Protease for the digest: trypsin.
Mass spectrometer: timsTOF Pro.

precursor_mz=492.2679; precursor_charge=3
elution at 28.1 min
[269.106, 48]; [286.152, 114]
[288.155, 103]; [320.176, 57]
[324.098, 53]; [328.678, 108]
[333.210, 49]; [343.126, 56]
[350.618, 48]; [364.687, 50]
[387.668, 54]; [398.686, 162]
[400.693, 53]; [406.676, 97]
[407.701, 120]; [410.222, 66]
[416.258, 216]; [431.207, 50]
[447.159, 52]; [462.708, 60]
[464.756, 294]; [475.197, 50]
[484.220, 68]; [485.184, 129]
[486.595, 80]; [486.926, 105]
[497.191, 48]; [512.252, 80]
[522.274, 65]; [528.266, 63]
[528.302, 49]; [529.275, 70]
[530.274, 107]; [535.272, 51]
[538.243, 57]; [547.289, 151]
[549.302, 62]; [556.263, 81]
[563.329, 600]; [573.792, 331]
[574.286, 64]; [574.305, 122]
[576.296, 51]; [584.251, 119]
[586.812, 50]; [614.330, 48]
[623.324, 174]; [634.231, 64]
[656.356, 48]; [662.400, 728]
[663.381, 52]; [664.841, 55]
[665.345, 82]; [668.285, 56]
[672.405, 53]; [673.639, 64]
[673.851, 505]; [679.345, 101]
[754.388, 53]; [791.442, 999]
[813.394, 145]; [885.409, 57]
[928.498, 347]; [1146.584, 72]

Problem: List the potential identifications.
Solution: KTVSMHEVFLQR - 0.99

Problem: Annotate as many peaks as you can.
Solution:
mz,ion
563.329,y4
662.400,y5 +V
791.442,y6 +E
928.498,y7 +H
464.756,y7^2+
1146.584,y9 +SM
573.792,y9^2+
623.324,y10^2+ +V
673.851,y11^2+ +T
416.258,b4
547.289,b5 +M
813.394,b7 +HE
530.274,b9^2+ +VF
586.812,b10^2+ +L
286.152,y2-17
614.330,y10-18^2+
664.841,y11-18^2+
665.345,y11-17^2+
529.275,b5-18
398.686,b7-17^2+
486.595,p-17^3+
269.106,internal-MH
288.155,internal-TVS
485.184,internal-SMHE
486.926,p-17^3+ isotope

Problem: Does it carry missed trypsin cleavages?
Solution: The missed-cleavage count is 1, with no cut after K1.

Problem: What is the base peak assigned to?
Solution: m/z 791.442 is identified as y6, representing the last 6 residues (EVFLQR), charge 1+.

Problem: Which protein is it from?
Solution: PX domain-containing protein (XAT740_LOCUS19234, A0A814QE10, Adineta ricciae), residues 258 to 269 (shared; other genes: 14).